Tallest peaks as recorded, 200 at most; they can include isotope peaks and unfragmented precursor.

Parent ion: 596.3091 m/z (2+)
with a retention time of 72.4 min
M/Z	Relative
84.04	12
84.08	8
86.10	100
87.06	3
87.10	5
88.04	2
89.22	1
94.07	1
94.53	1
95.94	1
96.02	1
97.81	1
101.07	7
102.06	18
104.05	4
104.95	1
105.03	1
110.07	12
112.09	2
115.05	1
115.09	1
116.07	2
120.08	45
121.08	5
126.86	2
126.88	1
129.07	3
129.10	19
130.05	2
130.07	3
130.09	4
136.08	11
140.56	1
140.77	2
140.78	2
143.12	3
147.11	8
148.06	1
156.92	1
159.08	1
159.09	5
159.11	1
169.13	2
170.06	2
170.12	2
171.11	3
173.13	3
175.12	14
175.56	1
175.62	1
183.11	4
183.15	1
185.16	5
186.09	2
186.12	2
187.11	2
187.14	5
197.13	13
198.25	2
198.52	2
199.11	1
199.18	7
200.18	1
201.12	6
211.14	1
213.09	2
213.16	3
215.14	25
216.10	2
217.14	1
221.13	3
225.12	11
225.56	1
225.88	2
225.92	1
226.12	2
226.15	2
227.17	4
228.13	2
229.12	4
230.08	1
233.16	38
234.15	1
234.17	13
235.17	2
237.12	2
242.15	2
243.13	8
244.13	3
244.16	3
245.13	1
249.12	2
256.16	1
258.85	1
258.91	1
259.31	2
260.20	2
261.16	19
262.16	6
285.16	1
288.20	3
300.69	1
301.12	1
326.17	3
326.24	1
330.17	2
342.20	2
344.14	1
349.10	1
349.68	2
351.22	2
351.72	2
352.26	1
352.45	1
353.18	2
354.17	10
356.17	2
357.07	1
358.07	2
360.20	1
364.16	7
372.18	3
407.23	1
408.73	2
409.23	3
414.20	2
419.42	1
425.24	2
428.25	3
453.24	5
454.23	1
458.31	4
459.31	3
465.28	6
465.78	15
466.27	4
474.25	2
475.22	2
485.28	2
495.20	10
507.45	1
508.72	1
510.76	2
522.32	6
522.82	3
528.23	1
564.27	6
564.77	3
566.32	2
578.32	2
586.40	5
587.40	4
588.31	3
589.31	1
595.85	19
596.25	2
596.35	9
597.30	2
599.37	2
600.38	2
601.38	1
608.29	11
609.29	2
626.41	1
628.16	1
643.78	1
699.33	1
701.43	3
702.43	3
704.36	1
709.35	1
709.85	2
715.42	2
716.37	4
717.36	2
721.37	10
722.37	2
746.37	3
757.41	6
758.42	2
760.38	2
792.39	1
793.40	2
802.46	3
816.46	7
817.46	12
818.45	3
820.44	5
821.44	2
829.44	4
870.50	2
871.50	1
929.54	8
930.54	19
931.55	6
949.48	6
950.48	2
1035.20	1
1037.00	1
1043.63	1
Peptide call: ELEVLLMCNK, very strong
PTMs: none
Calculated monoisotopic mass: 1190.6039 Da
Mass error: -0.2 ppm
Explained intensity: 37%
Bond coverage: 8 of 9
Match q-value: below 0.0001
Identified fragments: 147.11 y1, 261.16 y2, 364.16 y3, 495.20 y4, 608.29 y5, 721.37 y6, 820.44 y7, 949.48 y8, 243.13 b2, 372.18 b3, 129.10 y1-H2O, 130.09 y1-NH3, 244.13 y2-NH3, 225.12 b2-H2O, 354.17 b3-H2O, 453.24 b4-H2O, 566.32 b5-H2O, 102.06 a1, 215.14 a2, 342.20 int. LEV, 349.10 int. MCN, 84.04 immonium E-H2O, 84.08 immonium K-NH3, 86.10 immonium L/I, 87.06 immonium N, 104.05 immonium M, 87.10 immonium L/I iso1, 262.16 y2 iso1, 609.29 y5 iso1, 722.37 y6 iso1, 821.44 y7 iso1, 950.48 y8 iso1

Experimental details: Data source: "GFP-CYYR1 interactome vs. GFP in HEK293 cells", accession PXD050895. This sample is of Homo sapiens origin. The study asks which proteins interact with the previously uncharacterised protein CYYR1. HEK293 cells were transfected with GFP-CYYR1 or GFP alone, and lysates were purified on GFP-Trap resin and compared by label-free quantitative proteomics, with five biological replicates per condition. Sample details: strain: HEK293; material: cell lysate; extract: GFP-Trap affinity pull-down. Digestion enzyme: trypsin. Recorded with HCD fragmentation (instrument: Q Exactive HF-X).